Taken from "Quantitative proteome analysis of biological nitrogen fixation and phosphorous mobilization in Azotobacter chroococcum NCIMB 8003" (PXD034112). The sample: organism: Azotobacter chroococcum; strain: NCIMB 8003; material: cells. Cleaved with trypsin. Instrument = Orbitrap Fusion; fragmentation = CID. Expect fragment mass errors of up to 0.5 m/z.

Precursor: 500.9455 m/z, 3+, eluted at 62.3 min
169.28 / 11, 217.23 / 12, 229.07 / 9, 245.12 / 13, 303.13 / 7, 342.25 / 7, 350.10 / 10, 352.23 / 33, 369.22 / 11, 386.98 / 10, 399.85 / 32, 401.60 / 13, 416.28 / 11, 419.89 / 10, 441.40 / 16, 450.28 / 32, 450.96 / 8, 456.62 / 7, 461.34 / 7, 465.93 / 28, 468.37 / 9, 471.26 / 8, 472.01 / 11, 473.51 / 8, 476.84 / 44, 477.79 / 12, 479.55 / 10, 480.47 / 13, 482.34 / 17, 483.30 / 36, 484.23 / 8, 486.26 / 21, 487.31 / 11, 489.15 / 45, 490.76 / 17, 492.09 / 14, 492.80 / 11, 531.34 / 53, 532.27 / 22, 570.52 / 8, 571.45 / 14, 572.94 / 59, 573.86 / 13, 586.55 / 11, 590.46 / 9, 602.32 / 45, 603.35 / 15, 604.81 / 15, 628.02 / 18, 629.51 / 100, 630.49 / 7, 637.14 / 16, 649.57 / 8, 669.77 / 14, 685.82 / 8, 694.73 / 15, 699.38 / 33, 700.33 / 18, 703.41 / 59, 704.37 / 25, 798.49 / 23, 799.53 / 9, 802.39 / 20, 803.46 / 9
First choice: LDSALAQVTADIQR
Assignment confidence: near certain
PTMs: none; Formula: C63H109N19O23; Calculated mass: 1499.7944 Da; Mass error: +13.5 ppm; Cleavages seen: 9 of 13; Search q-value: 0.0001; Neutral mass: 1499.815 Da; Stretches of unproven order: S3-A6, Q13-R14
Identified fragments: 303.13: y2 | 416.28: y3 | 531.34: y4 | 602.32: y5 | 703.41: y6 | 352.23: y6++ | 802.39: y7 | 465.93: y8++ | 637.14: y12++ | 694.73: y13++ | 229.07: b2 | 699.38: b7 | 798.49: b8 | 399.85: b8++ | 450.28: b9++ | 486.26: b10++ | 369.22: b4-H2O | 441.40: b9-H2O++ | 476.84: b10-H2O++ | 532.27: y4 iso1 | 603.35: y5 iso1 | 700.33: b7 iso1 | 704.37: y6 iso1 | 799.53: b8 iso1 | 803.46: y7 iso1